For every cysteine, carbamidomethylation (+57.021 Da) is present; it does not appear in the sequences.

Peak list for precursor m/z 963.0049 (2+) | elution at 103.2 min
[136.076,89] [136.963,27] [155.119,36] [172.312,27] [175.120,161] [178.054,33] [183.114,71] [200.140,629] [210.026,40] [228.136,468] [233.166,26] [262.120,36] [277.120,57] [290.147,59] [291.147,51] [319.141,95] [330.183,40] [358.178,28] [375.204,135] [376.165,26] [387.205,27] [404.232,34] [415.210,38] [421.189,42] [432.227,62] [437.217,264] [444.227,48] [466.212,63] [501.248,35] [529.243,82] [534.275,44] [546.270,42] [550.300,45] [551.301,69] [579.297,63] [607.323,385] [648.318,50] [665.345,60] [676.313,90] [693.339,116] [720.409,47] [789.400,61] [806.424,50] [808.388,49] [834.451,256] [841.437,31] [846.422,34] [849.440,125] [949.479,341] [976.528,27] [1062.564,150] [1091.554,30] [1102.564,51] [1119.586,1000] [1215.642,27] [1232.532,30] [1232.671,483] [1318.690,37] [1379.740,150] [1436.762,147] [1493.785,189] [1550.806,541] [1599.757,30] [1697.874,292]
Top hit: NIFGGGFLGLDNIGIFDR
How sure: 0.98
Mods: none | Elemental formula: C89H133N23O25 | Calculated monoisotopic mass: 1923.9843 Da | Mass error: +5.7 ppm | Matched intensity: 86% | Cleavages seen: 16 of 17
Fragment assignments:
ion	m/z
y1	175.120
a2	200.140
b2	228.136
int. FGG	262.120
y2	290.147
int. FGGG	319.141
b3-NH3	358.178
b3	375.204
a4	404.232
b4	432.227
y3	437.217
b6-NH3	529.243
b6	546.270
y4	550.300
y5	607.323
a7	665.345
b7-NH3	676.313
b7	693.339
y6	720.409
b8-NH3	789.400
b8	806.424
y7	834.451
b9-NH3	846.422
y16++	849.440
y8	949.479
b10	976.528
y9	1062.564
b11	1091.554
y10-NH3	1102.564
y10	1119.586
y11-NH3	1215.642
y11	1232.671
b13	1318.690
y12	1379.740
y13	1436.762
y14	1493.785
y15	1550.806
y16	1697.874

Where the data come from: Sample details: organism: Montipora capitata; material: skeletal matrix; treatment: non-bleached. For digestion, trypsin was used. Fragment spectra were generated by HCD and measured on Q Exactive.